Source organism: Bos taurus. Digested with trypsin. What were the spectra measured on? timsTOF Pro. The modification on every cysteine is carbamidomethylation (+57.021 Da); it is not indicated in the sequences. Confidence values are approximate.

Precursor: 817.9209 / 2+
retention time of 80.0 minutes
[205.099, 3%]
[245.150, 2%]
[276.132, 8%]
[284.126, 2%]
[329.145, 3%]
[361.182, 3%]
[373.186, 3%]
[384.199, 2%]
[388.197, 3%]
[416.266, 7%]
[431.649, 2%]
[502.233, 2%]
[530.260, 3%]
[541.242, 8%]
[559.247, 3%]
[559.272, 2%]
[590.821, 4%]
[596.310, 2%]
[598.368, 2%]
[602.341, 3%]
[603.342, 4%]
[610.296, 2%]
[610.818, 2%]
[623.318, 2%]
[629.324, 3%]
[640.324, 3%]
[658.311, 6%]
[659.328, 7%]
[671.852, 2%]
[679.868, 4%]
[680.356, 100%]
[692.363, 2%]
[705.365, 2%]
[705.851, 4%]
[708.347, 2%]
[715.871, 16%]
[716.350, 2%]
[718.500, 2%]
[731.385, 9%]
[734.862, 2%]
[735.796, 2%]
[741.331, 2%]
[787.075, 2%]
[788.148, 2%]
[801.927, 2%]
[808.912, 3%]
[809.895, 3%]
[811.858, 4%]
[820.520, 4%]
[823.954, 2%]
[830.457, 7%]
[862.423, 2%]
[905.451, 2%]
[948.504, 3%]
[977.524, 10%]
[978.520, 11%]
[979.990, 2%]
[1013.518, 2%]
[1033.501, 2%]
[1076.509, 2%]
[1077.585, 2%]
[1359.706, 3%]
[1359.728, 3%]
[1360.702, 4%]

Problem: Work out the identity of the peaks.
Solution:
680.356	y11++
715.871	y12++
978.520	y7 isotope
977.524	y7
731.385	y5
276.132	b3
541.242	b6-H2O
416.266	y3
830.457	y6
658.311	b7
1360.702	y11 isotope
559.247	b6
530.260	int PADVF
373.186	b4
602.341	y4
808.912	precursor-H2O++
205.099	b2
1359.706	y11
623.318	y10-NH3++
671.852	y11-NH3++
1033.501	b10
284.126	int PAD
596.310	y9++

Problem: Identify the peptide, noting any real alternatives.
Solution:
- GFAPADVFVQ[Deamidated]WLQR, 99%

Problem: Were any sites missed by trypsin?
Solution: No site was missed.

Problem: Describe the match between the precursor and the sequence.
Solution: The theoretical m/z is 817.9199, which gives an error of +1.2 ppm.

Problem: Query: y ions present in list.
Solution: y3, y4, y5, y6, y7, y9, y11 and y12.

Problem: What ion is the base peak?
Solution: mz=680.356; ion=y11++; description=the last 11 residues (PADVFVQWLQR), charge 2+